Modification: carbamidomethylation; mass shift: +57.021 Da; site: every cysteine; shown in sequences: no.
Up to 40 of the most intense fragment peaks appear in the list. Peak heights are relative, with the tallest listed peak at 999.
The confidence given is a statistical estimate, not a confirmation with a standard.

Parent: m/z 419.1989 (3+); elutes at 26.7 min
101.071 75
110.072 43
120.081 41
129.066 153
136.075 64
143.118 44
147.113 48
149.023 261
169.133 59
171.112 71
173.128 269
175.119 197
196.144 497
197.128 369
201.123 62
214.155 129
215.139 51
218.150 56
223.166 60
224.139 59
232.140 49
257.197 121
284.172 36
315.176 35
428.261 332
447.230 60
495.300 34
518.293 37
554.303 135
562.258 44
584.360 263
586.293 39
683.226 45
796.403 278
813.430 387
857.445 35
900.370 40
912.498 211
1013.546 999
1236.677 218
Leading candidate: EILDDAHEDAK
Chance of being right: 0.90
Chemical formula: C52H82N14O22 | Monoisotopic mass: 1254.5728 Da | Precursor mass error: +1.6 ppm | Explained intensity: 5% | Bond coverage: 3 of 10 | Source protein: Protein-serine/threonine kinase (A0A3Q0KH84) | Protein positions: 194-204 | Species: Schistosoma mansoni | Precursor neutral mass: 1254.575 Da | Residues whose order the peaks leave open: E1-L3, D4-D9
Peak annotations:
ion	m/z
imm H	110.072
y1	147.113
y2-17	201.123
a2	215.139
y2	218.150
y8	900.370
Likely interfering peptide: QITVNDRPVGR [z=3] - y1 175.119, y2 232.140, y4 428.261, y5 584.360, y7 813.430, y8 912.498, y9 1013.546

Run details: Sample species: Schistosoma mansoni. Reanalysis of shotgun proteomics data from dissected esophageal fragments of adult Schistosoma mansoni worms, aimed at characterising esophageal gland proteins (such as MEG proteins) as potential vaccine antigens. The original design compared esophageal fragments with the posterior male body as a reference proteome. Recorded for this sample: material: esophageal fragment of adult worm; time: adult, 45 days after mouse infection. Protease for the digest: trypsin. MS used: Q Exactive HF.